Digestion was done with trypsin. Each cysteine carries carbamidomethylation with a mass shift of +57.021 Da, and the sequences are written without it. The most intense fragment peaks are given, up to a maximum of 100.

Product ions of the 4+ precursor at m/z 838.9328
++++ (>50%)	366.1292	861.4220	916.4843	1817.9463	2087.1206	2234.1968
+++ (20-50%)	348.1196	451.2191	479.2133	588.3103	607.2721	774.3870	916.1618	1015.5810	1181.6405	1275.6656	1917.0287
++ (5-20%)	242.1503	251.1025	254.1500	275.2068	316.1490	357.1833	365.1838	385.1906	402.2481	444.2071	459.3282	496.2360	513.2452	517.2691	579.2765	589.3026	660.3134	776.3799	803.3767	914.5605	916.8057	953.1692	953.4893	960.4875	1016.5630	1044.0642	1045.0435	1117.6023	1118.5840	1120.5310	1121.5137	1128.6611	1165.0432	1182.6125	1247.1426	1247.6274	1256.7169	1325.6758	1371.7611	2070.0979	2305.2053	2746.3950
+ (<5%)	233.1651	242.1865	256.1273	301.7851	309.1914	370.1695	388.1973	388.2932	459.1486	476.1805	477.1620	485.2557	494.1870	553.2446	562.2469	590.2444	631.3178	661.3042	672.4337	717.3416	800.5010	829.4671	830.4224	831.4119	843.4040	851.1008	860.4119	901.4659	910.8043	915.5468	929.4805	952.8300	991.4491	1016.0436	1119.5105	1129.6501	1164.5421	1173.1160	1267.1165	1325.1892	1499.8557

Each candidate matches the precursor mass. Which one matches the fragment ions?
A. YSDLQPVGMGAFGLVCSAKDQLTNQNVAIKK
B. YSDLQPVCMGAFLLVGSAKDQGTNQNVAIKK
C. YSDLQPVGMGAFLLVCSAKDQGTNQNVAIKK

A. Matches (b and y ions) = 31 for A, 14 for B and 24 for C.

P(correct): 99%
What each peak is:
int. LQ: 242.15
int. IK: 242.19
b2: 251.10
int. PVG: 254.15
y2: 275.21
int. SDL: 316.15
b3-H2O: 348.12
b3: 366.13
int. PVGM: 385.19
y3: 388.29
int. SDLQ: 444.21
a4: 451.22
y4: 459.33
b4: 479.21
int. PVGMGA: 513.25
a5: 579.28
b5-NH3: 590.24
b5: 607.27
y6: 672.43
y7: 800.50
y15^2: 829.47
b8-NH3: 843.40
b8: 860.41
y26^3: 916.16
b9: 991.45
y9: 1015.58
y19^2: 1044.06
y20^2: 1117.60
b11: 1119.51
y10: 1128.66
y22-NH3^2: 1173.12
y22^2: 1181.64
y23^2: 1247.14
y11: 1256.72
y24^2: 1275.67
y25^2: 1325.19
y12: 1371.76
y13: 1499.86
y16: 1817.95
y17: 1917.03
y19-NH3: 2070.10
y19: 2087.12
y20: 2234.20
y21: 2305.21
y26: 2746.40